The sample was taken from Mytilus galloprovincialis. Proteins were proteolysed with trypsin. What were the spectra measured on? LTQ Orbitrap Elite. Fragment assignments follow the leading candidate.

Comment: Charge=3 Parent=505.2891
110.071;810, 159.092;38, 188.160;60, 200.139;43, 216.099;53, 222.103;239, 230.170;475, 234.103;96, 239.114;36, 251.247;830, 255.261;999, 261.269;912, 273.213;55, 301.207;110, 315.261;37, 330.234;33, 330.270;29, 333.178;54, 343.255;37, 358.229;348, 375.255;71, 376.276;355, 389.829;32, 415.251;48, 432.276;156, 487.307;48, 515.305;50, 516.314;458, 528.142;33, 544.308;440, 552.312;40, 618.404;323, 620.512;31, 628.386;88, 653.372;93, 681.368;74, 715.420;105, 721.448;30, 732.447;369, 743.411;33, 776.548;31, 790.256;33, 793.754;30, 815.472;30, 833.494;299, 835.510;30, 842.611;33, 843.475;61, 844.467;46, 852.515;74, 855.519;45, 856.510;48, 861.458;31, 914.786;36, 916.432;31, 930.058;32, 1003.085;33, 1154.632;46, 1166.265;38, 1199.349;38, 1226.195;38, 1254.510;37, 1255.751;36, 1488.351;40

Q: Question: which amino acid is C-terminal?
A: The residue is lysine (K).

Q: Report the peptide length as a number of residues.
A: 9 residues long.

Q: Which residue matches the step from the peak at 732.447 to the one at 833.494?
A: The residue mass of threonine (T) is 101.048, which matches the gap of 101.047.

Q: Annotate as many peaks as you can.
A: {"y1 +K(+229.16)": 376.28, "y3 +LE": 618.40, "y4 +N": 732.45, "y5 +T": 833.49, "b1 +(+229.16)-A": 301.21, "b2 +G": 358.23, "b3 +W": 544.31, "b4 +H": 681.37, "y2-H2O": 487.31, "y4-NH3": 715.42, "a1": 273.21, "a2": 330.23, "a3": 516.31, "a4": 653.37, "int(TN)": 216.10, "int(HT)": 239.11, "immonium H": 110.07, "immonium W": 159.09, "cleaved tag": 230.17}

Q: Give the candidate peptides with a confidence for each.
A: (+229.16)-AGWHTNLEK(+229.16)
Chance of being right: 99%

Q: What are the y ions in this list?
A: y1, y3, y4 and y5.

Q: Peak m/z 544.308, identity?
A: For m/z 544.308, the assignment is b3: the first 3 residues (AGW), charge 1+.

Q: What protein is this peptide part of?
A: Uncharacterized protein (MGAL_10B040692, A0A8B6FAY2), residues 63 to 71.

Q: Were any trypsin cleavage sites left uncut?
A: Count: 0.